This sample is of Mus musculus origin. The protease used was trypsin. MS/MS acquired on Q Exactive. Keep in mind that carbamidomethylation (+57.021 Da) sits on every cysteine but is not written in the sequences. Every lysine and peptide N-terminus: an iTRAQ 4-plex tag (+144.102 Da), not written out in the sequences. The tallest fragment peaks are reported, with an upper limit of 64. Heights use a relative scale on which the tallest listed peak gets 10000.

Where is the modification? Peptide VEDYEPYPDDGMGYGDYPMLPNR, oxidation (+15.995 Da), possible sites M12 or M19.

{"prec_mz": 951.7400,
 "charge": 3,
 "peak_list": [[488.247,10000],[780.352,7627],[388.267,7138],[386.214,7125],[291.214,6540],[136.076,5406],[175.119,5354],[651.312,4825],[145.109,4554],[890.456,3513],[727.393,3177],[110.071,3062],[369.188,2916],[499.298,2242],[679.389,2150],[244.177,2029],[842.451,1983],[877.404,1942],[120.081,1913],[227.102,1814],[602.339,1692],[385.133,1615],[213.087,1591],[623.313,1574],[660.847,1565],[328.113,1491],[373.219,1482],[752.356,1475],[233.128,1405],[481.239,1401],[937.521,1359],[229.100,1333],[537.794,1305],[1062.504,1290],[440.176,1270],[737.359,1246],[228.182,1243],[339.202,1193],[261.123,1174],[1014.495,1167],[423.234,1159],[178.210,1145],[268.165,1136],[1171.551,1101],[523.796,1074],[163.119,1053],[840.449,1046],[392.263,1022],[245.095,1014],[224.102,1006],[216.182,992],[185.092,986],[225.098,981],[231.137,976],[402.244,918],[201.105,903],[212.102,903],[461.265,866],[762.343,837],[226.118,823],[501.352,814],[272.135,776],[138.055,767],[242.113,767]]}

On the basis of y6 at 727.393, y7 at 890.456 and y9 at 1062.504, the site that fits is M12, not M19. The modified residue is M12: VEDYEPYPDDGM(ox)GYGDYPMLPNR.

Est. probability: 0.99
Interpreted peaks:
- 136.08: imm(Y)
- 145.11: whole tag
- 175.12: y1
- 185.09: int PD-CO
- 201.11: int PM-CO
- 212.10: int PN
- 213.09: int PD
- 216.18: a1
- 227.10: int EP
- 229.10: int PM
- 233.13: int PY-CO
- 244.18: b1
- 261.12: int PY
- 272.14: y2-NH3
- 328.11: int PDD
- 369.19: y3-NH3
- 373.22: b2
- 385.13: int PDDG
- 386.21: y3
- 488.25: b3
- 499.30: y4
- 623.31: a4
- 651.31: b4
- 727.39: y6
- 752.36: a5
- 762.34: b5-H2O
- 780.35: b5
- 877.40: b6
- 890.46: y7
- 1062.50: y9